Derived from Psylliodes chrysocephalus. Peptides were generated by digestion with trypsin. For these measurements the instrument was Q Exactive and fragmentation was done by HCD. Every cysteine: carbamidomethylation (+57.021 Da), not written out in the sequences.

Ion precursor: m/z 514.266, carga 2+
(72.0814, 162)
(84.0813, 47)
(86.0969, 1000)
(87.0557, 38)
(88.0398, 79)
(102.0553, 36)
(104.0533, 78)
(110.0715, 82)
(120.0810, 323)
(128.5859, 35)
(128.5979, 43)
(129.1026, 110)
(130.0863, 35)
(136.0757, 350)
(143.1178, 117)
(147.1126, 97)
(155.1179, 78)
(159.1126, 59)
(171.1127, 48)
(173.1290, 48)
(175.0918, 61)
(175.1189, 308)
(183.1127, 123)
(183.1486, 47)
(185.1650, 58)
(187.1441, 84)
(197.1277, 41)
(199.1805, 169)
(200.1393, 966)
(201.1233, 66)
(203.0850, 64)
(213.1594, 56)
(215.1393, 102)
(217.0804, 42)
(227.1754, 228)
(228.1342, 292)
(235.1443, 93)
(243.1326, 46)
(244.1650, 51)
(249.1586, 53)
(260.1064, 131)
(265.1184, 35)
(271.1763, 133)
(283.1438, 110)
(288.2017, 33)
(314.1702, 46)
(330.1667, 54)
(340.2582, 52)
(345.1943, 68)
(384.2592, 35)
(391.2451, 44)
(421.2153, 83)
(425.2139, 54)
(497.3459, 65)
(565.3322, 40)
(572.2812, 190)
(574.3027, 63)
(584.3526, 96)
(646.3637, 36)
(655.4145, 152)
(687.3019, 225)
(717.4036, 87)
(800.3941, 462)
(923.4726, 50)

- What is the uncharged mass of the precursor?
  1026.517 Da, calculated as (m/z − 1.00728) × 2.

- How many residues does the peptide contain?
  It has 8 residues.

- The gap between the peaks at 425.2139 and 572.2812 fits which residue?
  The match is phenylalanine (F): gap 147.0673, residue mass 147.0684.

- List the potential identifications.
  NIIDFYSR (confident, 98%)

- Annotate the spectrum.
  86.0969: imm. L/I
87.0557: a1
88.0398: imm. D
120.0810: imm. F
136.0757: imm. Y
175.1189: y1
199.1805: internal II-CO
200.1393: a2
227.1754: internal II
228.1342: b2
425.2139: y3
572.2812: y4
800.3941: y6

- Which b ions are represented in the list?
  b2.

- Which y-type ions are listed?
  y1, y3, y4 and y6.

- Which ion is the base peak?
  That peak, m/z 86.0969, is imm. L/I: the immonium ion of leucine or isoleucine.

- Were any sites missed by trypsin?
  No site was missed.